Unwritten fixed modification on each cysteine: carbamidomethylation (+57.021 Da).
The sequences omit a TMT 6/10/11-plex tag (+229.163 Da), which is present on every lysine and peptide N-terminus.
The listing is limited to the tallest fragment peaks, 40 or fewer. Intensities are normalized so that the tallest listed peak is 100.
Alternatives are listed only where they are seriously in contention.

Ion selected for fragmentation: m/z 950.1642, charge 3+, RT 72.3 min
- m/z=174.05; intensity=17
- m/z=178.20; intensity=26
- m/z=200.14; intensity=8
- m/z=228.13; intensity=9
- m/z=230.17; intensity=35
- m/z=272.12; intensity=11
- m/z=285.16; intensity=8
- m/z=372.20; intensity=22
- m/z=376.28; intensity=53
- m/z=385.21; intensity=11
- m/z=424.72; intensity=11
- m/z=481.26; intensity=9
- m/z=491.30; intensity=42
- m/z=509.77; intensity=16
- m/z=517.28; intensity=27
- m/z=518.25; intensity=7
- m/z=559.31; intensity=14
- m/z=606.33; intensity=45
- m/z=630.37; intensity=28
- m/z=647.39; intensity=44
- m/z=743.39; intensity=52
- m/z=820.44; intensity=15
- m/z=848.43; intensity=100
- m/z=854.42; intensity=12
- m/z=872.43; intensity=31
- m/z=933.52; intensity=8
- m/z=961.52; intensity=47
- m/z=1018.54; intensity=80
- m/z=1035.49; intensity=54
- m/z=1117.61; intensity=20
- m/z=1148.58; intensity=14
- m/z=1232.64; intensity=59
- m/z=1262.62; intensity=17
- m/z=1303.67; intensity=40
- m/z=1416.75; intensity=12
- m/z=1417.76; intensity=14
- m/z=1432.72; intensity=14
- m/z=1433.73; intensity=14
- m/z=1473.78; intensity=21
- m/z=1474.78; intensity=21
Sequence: GTELW(diox)LGVDALGLNIYEHDDK [fairly high]
PTMs: dioxidation on W5 | Molecular formula: C122[13C]8H200N28[15N]2O41 | Monoisotopic mass: 2847.4696 Da | Mass error: +0.4 ppm | Share of listed intensity explained: 88% | Backbone bonds with an ion: 18 of 20 | Protein match: Radixin (Rdx, P26043) | Protein positions: 213-233 | Organism: Mus musculus | Residues the ladder does not order: G1-E3
Fragment annotation:
- m/z=174.05; intensity=17; label=?
- m/z=178.20; intensity=26; label=?
- m/z=200.14; intensity=8; label=int(LN-CO)
- m/z=228.13; intensity=9; label=int(LN)
- m/z=230.17; intensity=35; label=tag ion
- m/z=272.12; intensity=11; label=int(GVD)
- m/z=285.16; intensity=8; label=int(GLN)
- m/z=372.20; intensity=22; label=y(4)^2
- m/z=376.28; intensity=53; label=y(1)
- m/z=385.21; intensity=11; label=int(LGVD)
- m/z=424.72; intensity=11; label=?
- m/z=481.26; intensity=9; label=?
- m/z=491.30; intensity=42; label=y(2)
- m/z=509.77; intensity=16; label=?
- m/z=517.28; intensity=27; label=b(3)
- m/z=518.25; intensity=7; label=y(6)^2
- m/z=559.31; intensity=14; label=?
- m/z=606.33; intensity=45; label=y(3)
- m/z=630.37; intensity=28; label=b(4)
- m/z=647.39; intensity=44; label=?
- m/z=743.39; intensity=52; label=y(4)
- m/z=820.44; intensity=15; label=a(5)
- m/z=848.43; intensity=100; label=b(5)
- m/z=854.42; intensity=12; label=y(5)-H2O
- m/z=872.43; intensity=31; label=y(5)
- m/z=933.52; intensity=8; label=a(6)
- m/z=961.52; intensity=47; label=b(6)
- m/z=1018.54; intensity=80; label=b(7)
- m/z=1035.49; intensity=54; label=y(6)
- m/z=1117.61; intensity=20; label=b(8)
- m/z=1148.58; intensity=14; label=y(7)
- m/z=1232.64; intensity=59; label=b(9)
- m/z=1262.62; intensity=17; label=y(8)
- m/z=1303.67; intensity=40; label=b(10)
- m/z=1416.75; intensity=12; label=b(11)
- m/z=1417.76; intensity=14; label=b(11) isotope
- m/z=1432.72; intensity=14; label=y(10)
- m/z=1433.73; intensity=14; label=y(10) isotope
- m/z=1473.78; intensity=21; label=b(12)
- m/z=1474.78; intensity=21; label=b(12) isotope

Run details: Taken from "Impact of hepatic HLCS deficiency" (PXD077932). This one is from Mus musculus. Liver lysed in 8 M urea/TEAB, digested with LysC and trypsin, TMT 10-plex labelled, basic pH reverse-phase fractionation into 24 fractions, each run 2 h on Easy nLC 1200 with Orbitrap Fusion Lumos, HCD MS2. Recorded for this sample: run type: fraction series; material: liver; genotype: Hlcs floxed; time: 24 h fasted; tmt mix: eGFP-injected control and iCre-injected Hlcs liver knockout; fraction: 7. The proteins were cleaved with trypsin. The peptide ions were fragmented by HCD; the mass spectrometer was Orbitrap Fusion Lumos.